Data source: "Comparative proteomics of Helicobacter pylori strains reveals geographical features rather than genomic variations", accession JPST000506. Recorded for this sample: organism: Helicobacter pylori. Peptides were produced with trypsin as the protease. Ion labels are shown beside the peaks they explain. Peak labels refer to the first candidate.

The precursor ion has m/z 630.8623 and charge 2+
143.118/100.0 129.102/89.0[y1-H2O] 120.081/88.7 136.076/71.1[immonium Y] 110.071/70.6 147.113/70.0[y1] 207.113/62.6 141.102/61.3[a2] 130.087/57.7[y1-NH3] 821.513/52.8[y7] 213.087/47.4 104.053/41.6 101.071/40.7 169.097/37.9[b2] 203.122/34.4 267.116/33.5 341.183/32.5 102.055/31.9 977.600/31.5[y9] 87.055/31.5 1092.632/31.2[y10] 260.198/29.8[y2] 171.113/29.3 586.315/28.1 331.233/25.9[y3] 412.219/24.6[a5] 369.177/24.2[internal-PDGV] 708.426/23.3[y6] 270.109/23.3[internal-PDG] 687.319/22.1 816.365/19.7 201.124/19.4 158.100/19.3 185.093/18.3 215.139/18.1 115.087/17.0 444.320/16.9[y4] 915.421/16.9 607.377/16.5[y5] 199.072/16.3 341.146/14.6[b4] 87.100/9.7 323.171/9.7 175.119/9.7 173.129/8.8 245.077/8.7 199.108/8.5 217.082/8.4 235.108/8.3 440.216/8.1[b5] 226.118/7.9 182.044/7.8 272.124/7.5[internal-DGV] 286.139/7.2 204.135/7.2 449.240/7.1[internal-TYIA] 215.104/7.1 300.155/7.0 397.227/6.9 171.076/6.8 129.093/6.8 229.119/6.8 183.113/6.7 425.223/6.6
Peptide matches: {"APDGVLTYIALK": "high"}
Modified residues: none
Share of listed intensity explained: 42%
Bonds covered: 10 of 11
Neutral mass: 1259.710 Da
Order not shown by the fragments: A1-P2